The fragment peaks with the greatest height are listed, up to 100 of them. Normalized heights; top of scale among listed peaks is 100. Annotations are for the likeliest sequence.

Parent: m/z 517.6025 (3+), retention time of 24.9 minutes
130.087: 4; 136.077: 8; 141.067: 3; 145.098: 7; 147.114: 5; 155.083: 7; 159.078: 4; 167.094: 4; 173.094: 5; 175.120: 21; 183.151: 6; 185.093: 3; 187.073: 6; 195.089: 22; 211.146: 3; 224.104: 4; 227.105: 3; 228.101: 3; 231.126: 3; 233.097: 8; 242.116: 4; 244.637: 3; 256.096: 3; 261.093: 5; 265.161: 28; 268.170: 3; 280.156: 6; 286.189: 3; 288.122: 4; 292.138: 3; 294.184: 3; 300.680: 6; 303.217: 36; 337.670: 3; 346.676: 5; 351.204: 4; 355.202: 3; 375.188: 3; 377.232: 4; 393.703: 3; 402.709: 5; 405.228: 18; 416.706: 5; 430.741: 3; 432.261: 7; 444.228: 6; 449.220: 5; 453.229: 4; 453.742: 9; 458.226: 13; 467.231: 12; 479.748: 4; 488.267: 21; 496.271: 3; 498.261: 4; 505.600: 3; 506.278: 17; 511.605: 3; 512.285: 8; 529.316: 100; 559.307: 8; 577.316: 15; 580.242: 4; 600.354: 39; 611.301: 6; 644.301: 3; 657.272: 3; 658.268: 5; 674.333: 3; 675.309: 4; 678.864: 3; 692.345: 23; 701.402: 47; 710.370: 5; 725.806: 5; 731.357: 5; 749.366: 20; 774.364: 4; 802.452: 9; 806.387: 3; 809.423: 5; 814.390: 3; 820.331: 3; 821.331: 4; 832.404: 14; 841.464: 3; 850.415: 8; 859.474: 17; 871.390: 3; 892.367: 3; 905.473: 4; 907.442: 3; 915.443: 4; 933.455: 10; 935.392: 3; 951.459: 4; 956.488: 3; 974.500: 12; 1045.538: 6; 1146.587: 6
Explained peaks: y1 (175.120), y2 (303.217), y3 (432.261), y4 (529.316), y4(2+) (265.161), y5 (600.354), y5(2+) (300.680), y6 (701.402), y6(2+) (351.204), y7 (802.452), y8 (859.474), y9 (974.500), y10 (1045.538), y11 (1146.587), y13(2+) (678.864), b2 (195.089), b4 (405.228), b5 (506.278), b6 (577.316), b7 (692.345), b7(2+) (346.676), b8 (749.366), b8(2+) (375.188), b9 (850.415), b10 (951.459), y2-NH3 (286.189), y4-NH3 (512.285), y8-H2O (841.464), y9-H2O (956.488), b5-H2O (488.267), b5-H2O(2+) (244.637), b6-H2O (559.307), b6-H2O(2+) (280.156), b7-H2O (674.333), b7-H2O(2+) (337.670), b8-H2O (731.357), b9-H2O (832.404), b9-H2O(2+) (416.706), b10-H2O (933.455), b10-H2O(2+) (467.231), a2 (167.094), a4 (377.232), p-H2O(3+) (511.605), int(GT-H2O) (141.067), int(TA-CO) (145.098), int(GP) (155.083), int(GT) (159.078), int(TA) (173.094), int(PL-CO) (183.151), int(AD) (187.073), int(PL) (211.146), int(PE) (227.105), int(GPL) (268.170), int(TAD) (288.122), int(PEK) (355.202), int(PLTAD) (498.261)
Leading candidate: HGPLTADGTTAPEKR
Probability correct: 0.99
PTMs: none; Elemental formula: C65H107N21O23; Theoretical neutral mass: 1549.7849 Da; Precursor mass error: +0.5 ppm; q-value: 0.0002; Order not shown by the fragments: H1-G2, P3-L4

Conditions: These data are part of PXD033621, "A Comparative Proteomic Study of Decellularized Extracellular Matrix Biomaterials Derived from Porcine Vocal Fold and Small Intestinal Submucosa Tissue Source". Organism of origin: Sus scrofa. Experimental condition: material: small intestinal submucosa; treatment: decellularized (commercial). Protease: trypsin. Source instrument: Orbitrap Fusion.